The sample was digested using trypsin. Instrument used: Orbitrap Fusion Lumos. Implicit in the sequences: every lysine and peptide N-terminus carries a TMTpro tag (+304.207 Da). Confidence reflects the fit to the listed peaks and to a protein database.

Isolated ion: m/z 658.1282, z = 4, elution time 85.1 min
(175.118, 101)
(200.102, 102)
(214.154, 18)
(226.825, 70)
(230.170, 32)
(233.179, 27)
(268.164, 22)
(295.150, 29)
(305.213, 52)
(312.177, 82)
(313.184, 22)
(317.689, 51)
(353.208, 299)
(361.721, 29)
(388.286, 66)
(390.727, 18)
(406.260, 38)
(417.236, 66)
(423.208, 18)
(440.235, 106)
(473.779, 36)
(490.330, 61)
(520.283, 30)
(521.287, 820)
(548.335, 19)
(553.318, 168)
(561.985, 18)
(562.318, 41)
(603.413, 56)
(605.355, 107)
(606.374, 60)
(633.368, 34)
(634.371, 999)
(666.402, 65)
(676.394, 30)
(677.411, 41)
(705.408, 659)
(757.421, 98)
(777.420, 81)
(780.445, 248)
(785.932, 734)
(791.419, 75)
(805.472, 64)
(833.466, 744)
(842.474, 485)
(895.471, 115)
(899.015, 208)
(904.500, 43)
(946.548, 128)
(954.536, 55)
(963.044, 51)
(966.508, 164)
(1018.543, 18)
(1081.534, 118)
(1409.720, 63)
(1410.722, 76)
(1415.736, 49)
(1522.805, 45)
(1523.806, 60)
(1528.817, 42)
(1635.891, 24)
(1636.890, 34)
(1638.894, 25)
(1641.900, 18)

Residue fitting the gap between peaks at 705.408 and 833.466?
Delta = 128.058; match: glutamine (Q) (residue mass 128.059).

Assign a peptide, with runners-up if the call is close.
TDIAQLLGKDADNLLQHR
Probability: 99%

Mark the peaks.
- y1+, 175.118
- int. AQ, 200.102
- y2-NH3+, 295.150
- cleaved tag, 305.213
- y2+, 312.177
- int. IAQ, 313.184
- y6++, 390.727
- b1+, 406.260
- y3-NH3+, 423.208
- y3+, 440.235
- int. GK, 490.330
- b2+, 521.287
- int. KD, 548.335
- y4+, 553.318
- y12+++, 561.985
- int. LGK, 603.413
- int. GKD, 605.355
- a3+, 606.374
- b3+, 634.371
- y5+, 666.402
- int. GKDA, 676.394
- a4+, 677.411
- b4+, 705.408
- y10++, 757.421
- y11-NH3++, 777.420
- y6+, 780.445
- y11++, 785.932
- a5+, 805.472
- b5+, 833.466
- y12++, 842.474
- y7+, 895.471
- y13++, 899.015
- b6+, 946.548
- y14-NH3++, 954.536
- y14++, 963.044
- y8+, 966.508
- y9+, 1081.534

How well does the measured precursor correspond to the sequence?
Referenced to the computed m/z of 658.1284, the error is -0.3 ppm.

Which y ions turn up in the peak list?
y1, y2, y3, y4, y5, y6, y7, y8, y9, y10, y11, y12, y13 and y14.

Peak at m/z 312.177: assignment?
The signal at m/z 312.177 corresponds to y2+, namely the last 2 residues (HR), charge 1+.

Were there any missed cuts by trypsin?
Yes, 1; the enzyme did not cut after K9.